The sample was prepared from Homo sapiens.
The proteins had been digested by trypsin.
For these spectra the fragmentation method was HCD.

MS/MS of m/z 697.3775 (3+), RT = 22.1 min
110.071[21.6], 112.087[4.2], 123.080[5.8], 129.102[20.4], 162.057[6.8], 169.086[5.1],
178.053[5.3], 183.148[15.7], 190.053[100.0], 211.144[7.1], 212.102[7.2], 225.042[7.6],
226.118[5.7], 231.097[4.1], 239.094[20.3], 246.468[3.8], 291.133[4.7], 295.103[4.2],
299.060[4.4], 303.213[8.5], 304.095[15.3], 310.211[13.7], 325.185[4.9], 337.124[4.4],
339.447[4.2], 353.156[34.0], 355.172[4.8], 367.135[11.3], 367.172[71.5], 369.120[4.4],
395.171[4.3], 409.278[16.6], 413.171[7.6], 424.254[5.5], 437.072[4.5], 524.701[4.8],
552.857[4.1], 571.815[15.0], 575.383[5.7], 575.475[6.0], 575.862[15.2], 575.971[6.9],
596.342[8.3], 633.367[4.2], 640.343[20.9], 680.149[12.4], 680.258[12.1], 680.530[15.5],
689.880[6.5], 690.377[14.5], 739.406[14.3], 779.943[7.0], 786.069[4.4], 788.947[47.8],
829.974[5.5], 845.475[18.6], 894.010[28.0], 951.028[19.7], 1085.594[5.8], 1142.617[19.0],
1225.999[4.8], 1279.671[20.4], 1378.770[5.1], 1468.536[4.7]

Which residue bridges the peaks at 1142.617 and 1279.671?
The residue matching the gap of 137.054 is histidine (H), residue mass 137.059.

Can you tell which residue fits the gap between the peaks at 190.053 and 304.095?
Observed 114.042, residue mass 114.043, matched to asparagine (N).

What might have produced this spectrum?
1. [+42.0106]-M[+15.9949]NPIVVVHGGGAGPISKDRK, probability 0.99

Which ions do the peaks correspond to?
190.053 is b1 | 788.947 is y16^2+ | 894.010 is y18^2+ | 110.071 is H immonium | 640.343 is y13^2+ | 1279.671 is y13 | 129.102 is y1-H2O | 951.028 is y19^2+ | 1142.617 is y12 | 845.475 is y17^2+ | 409.278 is internal PIVV | 183.148 is internal PI-CO | 304.095 is b2 | 571.815 is y12^2+ | 739.406 is y15^2+ | 310.211 is internal PIV | 303.213 is y2 | 596.342 is y18^3+ | 212.102 is internal NP | 211.144 is internal PI | 779.943 is y16-H2O^2+ | 162.057 is a1 | 689.880 is y14^2+ | 1085.594 is y11 | 226.118 is internal AGP | 424.254 is internal NPIV | 1378.770 is y14 | 325.185 is internal NPI | 633.367 is y5 | 112.087 is R-NH3 immonium